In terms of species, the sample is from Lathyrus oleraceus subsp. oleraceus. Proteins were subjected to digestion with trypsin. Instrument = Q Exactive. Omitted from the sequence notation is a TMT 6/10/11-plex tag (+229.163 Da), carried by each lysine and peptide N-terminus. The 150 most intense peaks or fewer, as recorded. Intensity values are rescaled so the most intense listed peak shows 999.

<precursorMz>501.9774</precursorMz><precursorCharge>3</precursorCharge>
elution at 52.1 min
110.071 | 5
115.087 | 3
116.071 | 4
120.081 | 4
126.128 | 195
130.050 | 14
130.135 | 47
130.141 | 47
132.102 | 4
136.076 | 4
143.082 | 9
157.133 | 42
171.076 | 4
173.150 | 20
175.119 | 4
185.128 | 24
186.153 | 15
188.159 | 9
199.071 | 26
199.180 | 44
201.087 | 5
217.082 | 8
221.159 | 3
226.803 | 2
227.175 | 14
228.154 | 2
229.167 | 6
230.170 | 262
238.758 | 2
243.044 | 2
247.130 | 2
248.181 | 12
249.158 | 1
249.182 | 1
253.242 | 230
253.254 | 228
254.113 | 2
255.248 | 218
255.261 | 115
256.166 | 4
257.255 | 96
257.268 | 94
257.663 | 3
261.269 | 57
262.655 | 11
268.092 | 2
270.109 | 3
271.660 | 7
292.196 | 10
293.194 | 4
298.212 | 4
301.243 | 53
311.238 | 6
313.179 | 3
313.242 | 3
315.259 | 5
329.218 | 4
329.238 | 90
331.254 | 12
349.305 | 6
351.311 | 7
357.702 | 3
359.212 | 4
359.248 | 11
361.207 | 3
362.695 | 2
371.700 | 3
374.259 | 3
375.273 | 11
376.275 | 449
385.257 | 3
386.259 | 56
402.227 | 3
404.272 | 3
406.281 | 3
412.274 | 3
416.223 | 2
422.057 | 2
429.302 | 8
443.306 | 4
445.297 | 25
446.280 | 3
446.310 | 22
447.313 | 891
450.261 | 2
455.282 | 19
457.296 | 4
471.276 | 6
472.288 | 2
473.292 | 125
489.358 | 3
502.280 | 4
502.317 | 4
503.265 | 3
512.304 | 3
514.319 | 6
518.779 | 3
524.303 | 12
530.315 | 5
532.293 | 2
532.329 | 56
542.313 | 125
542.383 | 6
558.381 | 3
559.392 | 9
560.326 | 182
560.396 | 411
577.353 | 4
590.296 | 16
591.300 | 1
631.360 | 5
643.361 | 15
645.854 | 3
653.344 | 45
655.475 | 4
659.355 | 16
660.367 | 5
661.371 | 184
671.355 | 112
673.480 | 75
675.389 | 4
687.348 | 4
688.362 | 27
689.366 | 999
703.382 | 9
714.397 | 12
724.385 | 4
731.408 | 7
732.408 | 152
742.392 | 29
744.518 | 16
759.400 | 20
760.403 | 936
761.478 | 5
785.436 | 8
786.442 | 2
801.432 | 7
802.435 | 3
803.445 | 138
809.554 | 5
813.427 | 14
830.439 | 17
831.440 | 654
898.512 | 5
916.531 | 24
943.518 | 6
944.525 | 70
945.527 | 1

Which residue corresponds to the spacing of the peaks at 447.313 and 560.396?
The difference is 113.083, which corresponds to leucine or isoleucine (L/I), residue mass 113.084.

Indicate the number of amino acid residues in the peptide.
11 residues in total.

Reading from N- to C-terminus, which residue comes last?
Lysine, written K.

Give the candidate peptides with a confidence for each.
VGSSEAALLAK
Confidence: secure

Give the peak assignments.
376.275 (y1) | 447.313 (y2) | 560.396 (y3) | 673.480 (y4) | 744.518 (y5) | 329.238 (b1) | 386.259 (b2) | 473.292 (b3) | 560.326 (b4) | 689.366 (b5) | 760.403 (b6) | 831.440 (b7) | 944.525 (b8) | 359.248 (y1-NH3) | 429.302 (y2-H2O) | 542.383 (y3-H2O) | 655.475 (y4-H2O) | 455.282 (b3-H2O) | 542.313 (b4-H2O) | 671.355 (b5-H2O) | 742.392 (b6-H2O) | 813.427 (b7-H2O) | 301.243 (a1) | 445.297 (a3) | 532.329 (a4) | 661.371 (a5) | 732.408 (a6) | 803.445 (a7) | 916.531 (a8) | 115.087 (int. AA-CO) | 143.082 (int. AA) | 157.133 (int. AL-CO) | 185.128 (int. AL) | 199.071 (int. SE-H2O) | 199.180 (int. LL-CO) | 201.087 (int. EA) | 217.082 (int. SE) | 227.175 (int. LL) | 256.166 (int. AAL) | 298.212 (int. ALL) | 230.170 (intact tag) | 126.128 (reporter) | 130.135 (reporter) | 130.141 (reporter) | 945.527 (b8 isotope)

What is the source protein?
MHD1 domain-containing protein (KIW84_075109, A0A9D4VSW3, Pisum sativum), residues 1097 to 1107 (other genes whose proteins hold it: 3).

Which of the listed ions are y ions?
y1, y2, y3, y4 and y5.